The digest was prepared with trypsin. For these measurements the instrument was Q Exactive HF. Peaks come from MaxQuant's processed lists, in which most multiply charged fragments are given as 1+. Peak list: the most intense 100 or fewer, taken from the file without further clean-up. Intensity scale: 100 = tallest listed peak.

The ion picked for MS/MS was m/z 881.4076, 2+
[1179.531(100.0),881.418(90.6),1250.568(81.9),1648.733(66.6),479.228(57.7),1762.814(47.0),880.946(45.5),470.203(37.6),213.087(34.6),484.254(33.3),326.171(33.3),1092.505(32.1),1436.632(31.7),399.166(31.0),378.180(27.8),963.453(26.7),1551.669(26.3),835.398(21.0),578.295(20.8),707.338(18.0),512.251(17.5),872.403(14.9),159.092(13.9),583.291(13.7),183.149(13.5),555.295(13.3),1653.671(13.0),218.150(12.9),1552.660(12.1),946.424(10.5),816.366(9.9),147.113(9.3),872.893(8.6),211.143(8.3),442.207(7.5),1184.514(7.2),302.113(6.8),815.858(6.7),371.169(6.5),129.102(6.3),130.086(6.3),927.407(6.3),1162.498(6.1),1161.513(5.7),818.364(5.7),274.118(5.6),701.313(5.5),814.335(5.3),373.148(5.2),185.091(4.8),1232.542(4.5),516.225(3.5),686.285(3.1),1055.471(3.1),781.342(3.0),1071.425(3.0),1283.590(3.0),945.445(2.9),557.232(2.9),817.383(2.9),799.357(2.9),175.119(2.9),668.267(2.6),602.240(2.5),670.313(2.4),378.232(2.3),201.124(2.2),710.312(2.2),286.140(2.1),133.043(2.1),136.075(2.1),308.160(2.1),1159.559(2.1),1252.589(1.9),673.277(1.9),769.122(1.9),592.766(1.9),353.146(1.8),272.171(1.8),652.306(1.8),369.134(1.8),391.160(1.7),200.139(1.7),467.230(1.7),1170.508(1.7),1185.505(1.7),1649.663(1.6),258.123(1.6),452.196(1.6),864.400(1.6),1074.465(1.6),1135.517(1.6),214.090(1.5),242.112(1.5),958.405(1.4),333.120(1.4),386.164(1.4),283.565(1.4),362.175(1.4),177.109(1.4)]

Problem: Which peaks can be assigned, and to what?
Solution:
1179.531 → y10
1250.568 → y11
1648.733 → y14
479.228 → y4
470.203 → int. PDWA
213.087 → int. PD
484.254 → a4
326.171 → b3
1092.505 → y9
1436.632 → y12
399.166 → int. PDW
378.180 → y3
963.453 → y8
1551.669 → y13
835.398 → y7
578.295 → y5
707.338 → y6
512.251 → b4
872.403 → p-18^2+
159.092 → immonium W
583.291 → b5
183.149 → a2
555.295 → a5
218.150 → y2
1552.660 → y13 M+1
946.424 → y8-17
816.366 → y14-17^2+
147.113 → y1
872.893 → p-17^2+
211.143 → b2
1184.514 → b10
302.113 → int. DW
815.858 → y14-18^2+
129.102 → y1-18
130.086 → y1-17
927.407 → b8
1162.498 → y10-17
1161.513 → y10-18
818.364 → y7-17
274.118 → int. DW-28
373.148 → int. DWA
185.091 → int. PD-28
1232.542 → y11-18
1055.471 → b9
781.342 → b7-18
1283.590 → b11
945.445 → y8-18
557.232 → int. PDWAS
817.383 → y7-18
799.357 → b7
670.313 → b6
201.124 → y2-17
710.312 → y12-17^2+
133.043 → immonium C(cam)
308.160 → b3-18
652.306 → b6-18
200.139 → y2-18
258.123 → int. WA
214.090 → int. PD M+1
333.120 → int. TC(+57.02)A
386.164 → int. EQQ

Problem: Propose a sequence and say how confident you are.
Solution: LPDWASEQQEVTC(+57.02)AK (very strong)

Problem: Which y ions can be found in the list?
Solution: y1, y2, y3, y4, y5, y6, y7, y8, y9, y10, y11, y12, y13 and y14.

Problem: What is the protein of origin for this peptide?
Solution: dolichyl-phosphate-mannose--protein mannosyltransferase (SMACR_06805, A0A8S8ZM15), residues 524 to 538.

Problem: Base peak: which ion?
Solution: m/z 1179.531 is due to y10, that is, the last 10 residues (SEQQEVTCAK), charge 1+.